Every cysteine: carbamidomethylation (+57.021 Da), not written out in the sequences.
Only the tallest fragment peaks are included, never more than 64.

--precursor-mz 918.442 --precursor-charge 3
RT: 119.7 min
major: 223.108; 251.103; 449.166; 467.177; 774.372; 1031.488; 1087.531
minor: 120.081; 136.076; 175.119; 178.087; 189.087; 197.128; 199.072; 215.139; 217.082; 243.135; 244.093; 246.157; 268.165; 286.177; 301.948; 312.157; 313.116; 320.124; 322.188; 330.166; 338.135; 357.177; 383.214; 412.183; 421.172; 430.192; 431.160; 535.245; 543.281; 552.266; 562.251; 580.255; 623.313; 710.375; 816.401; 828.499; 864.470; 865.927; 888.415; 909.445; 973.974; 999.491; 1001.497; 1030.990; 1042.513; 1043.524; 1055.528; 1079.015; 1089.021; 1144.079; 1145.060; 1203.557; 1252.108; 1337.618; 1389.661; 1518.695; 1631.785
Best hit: SYSEIINESVIESVDSLNPFM[Oxidation]HAR, 0.99
Monoisotopic mass: 2752.3014 Da
Matched intensity: 84%
Bonds covered: 18 of 23
Fragment annotation:
120.08 immonium F
136.08 immonium Y
175.12 y1
189.09 internal SE-CO
199.07 internal SE-H2O
215.14 internal EI-CO
217.08 internal SE
223.11 a2
243.14 internal EI
244.09 internal NE
246.16 y2
251.10 b2
312.16 internal SEI-H2O
320.12 b3-H2O
330.17 internal SEI
338.14 b3
357.18 internal INE
383.21 y3
430.19 internal NESV
449.17 b4-H2O
467.18 b4
552.27 a5
562.25 b5-H2O
580.26 b5
710.38 y6-CH4SO
774.37 y6
816.40 y14++
865.93 y15++
888.42 y7
909.45 y16++
973.97 y17++
1001.50 y8
1030.99 y18++
1031.49 y18++ M+1
1055.53 y19-CH4SO++
1079.02 y19-NH3++
1087.53 y19++
1144.08 y20++
1203.56 y10
1252.11 y22++
1389.66 y12
1518.70 y13
1631.79 y14

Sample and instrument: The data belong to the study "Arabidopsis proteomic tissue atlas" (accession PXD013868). Taxonomy: Arabidopsis thaliana. Sample details: strain: Columbia-0; genotype: wild type. For digestion, trypsin was used. Spectra were recorded on Q Exactive HF using HCD fragmentation.